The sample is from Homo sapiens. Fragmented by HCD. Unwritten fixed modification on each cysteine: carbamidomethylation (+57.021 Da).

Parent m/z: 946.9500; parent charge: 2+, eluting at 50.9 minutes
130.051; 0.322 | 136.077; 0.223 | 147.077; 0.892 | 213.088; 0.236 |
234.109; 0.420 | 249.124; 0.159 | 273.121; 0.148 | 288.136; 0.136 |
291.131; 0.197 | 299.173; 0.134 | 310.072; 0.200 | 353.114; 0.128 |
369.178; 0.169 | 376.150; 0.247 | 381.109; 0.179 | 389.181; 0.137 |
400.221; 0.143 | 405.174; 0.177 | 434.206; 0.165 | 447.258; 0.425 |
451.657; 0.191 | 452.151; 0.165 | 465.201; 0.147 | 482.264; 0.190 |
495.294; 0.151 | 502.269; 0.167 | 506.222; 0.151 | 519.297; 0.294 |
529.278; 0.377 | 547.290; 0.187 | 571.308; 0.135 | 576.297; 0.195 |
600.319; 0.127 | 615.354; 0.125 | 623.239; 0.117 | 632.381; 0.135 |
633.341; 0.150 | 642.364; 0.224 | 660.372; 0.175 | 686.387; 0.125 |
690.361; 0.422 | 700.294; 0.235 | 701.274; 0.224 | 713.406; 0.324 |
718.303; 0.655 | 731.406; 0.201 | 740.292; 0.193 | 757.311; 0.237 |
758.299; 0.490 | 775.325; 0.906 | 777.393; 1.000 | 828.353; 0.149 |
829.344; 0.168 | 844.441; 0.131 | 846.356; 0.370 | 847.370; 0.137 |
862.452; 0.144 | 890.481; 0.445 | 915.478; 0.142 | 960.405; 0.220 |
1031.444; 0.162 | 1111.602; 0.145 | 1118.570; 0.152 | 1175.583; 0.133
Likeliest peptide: FTGAGILAMANAGPDTNGSQ, 0.99
Modified residues: none
Molecular formula: C79H125N23O29S
Theoretical neutral mass: 1891.8734 Da
Error: +6.3 ppm
Bonds covered: 15 of 19
Protein match: Peptidyl-prolyl cis-trans isomerase-like 1 (PPIL1, Q9Y3C6)
Protein positions: 92-111
Organism: Homo sapiens
Order taken from the database: F1-T2, G3-G5, P14-D15
What each peak is:
130.051; 0.322 y1-NH3 | 136.077; 0.223 none | 147.077; 0.892 y1 | 213.088; 0.236 int(PD) |
234.109; 0.420 y2 | 249.124; 0.159 b2 | 273.121; 0.148 y3-H2O | 288.136; 0.136 b3-H2O |
291.131; 0.197 y3 | 299.173; 0.134 int(GAGI) | 310.072; 0.200 none | 353.114; 0.128 none |
369.178; 0.169 none | 376.150; 0.247 none | 381.109; 0.179 none | 389.181; 0.137 none |
400.221; 0.143 none | 405.174; 0.177 y4 | 434.206; 0.165 b5 | 447.258; 0.425 none |
451.657; 0.191 none | 452.151; 0.165 none | 465.201; 0.147 none | 482.264; 0.190 none |
495.294; 0.151 none | 502.269; 0.167 none | 506.222; 0.151 y5 | 519.297; 0.294 a6 |
529.278; 0.377 b6-H2O | 547.290; 0.187 b6 | 571.308; 0.135 none | 576.297; 0.195 none |
600.319; 0.127 none | 615.354; 0.125 none | 623.239; 0.117 none | 632.381; 0.135 a7 |
633.341; 0.150 none | 642.364; 0.224 b7-H2O | 660.372; 0.175 b7 | 686.387; 0.125 none |
690.361; 0.422 none | 700.294; 0.235 y7-H2O | 701.274; 0.224 y7-NH3 | 713.406; 0.324 b8-H2O |
718.303; 0.655 y7 | 731.406; 0.201 b8 | 740.292; 0.193 none | 757.311; 0.237 y8-H2O |
758.299; 0.490 y8-NH3 | 775.325; 0.906 y8 | 777.393; 1.000 none | 828.353; 0.149 y9-H2O |
829.344; 0.168 none | 844.441; 0.131 b9-H2O | 846.356; 0.370 y9 | 847.370; 0.137 none |
862.452; 0.144 b9 | 890.481; 0.445 none | 915.478; 0.142 b10-H2O | 960.405; 0.220 y10 |
1031.444; 0.162 y11 | 1111.602; 0.145 none | 1118.570; 0.152 b12 | 1175.583; 0.133 b13